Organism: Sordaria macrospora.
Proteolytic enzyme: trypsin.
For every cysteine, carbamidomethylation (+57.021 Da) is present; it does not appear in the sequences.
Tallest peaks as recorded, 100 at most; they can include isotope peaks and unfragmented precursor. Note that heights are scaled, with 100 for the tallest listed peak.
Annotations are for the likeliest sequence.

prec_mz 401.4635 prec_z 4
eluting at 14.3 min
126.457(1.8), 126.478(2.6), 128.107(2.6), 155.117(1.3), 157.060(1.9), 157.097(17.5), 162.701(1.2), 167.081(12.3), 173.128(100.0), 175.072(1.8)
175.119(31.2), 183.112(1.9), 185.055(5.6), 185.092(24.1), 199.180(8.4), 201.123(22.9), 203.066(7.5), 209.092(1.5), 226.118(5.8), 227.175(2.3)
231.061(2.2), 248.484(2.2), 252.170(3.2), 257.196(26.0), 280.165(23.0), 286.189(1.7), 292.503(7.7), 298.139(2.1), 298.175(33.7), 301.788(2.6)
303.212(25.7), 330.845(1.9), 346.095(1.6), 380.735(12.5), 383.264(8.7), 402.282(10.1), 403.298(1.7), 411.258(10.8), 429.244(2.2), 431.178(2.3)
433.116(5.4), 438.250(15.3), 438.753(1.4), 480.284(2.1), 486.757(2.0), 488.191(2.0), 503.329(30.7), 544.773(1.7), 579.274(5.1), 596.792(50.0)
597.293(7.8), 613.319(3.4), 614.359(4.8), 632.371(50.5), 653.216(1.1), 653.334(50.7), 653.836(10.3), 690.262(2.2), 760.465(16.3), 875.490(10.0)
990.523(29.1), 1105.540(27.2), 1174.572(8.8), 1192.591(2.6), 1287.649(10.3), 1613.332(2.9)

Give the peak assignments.
m/z 175.119: y_1
m/z 303.212: y_2
m/z 503.329: y_4
m/z 252.170: y_4²⁺
m/z 632.371: y_5
m/z 760.465: y_6
m/z 380.735: y_6²⁺
m/z 875.490: y_7
m/z 438.250: y_7²⁺
m/z 292.503: y_7³⁺
m/z 990.523: y_8
m/z 330.845: y_8³⁺
m/z 1105.540: y_9
m/z 1192.591: y_10
m/z 596.792: y_10²⁺
m/z 653.334: y_11²⁺
m/z 185.092: b_2
m/z 298.175: b_3
m/z 411.258: b_4
m/z 613.319: b_6
m/z 286.189: y_2-NH3
m/z 614.359: y_5-H2O
m/z 429.244: y_7-H2O²⁺
m/z 486.757: y_8-H2O²⁺
m/z 1174.572: y_10-H2O
m/z 1287.649: y_11-H2O
m/z 167.081: b_2-H2O
m/z 280.165: b_3-H2O
m/z 480.284: b_5-H2O
m/z 157.097: a_2
m/z 383.264: a_4
m/z 173.128: int(SI-CO)
m/z 175.072: int(SD-CO)
m/z 183.112: int(SI-H2O)
m/z 185.055: int(SD-H2O)
m/z 199.180: int(IL-CO)
m/z 201.123: int(SI)
m/z 203.066: int(SD)
m/z 227.175: int(IL)
m/z 231.061: int(DD)
m/z 431.178: int(LSDD)
m/z 433.116: int(SDDD)
m/z 438.753: y_7²⁺ M+1
m/z 597.293: y_10²⁺ M+1
m/z 653.836: y_11²⁺ M+1

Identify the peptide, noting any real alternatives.
PSILSDDDKETVKR 99%

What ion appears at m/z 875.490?
The ion y_7 accounts for m/z 875.490: the last 7 residues (DKETVKR), charge 1+.

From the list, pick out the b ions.
b2, b3, b4 and b6.

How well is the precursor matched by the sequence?
The deviation from the calculated m/z of 401.4638 is -0.7 ppm.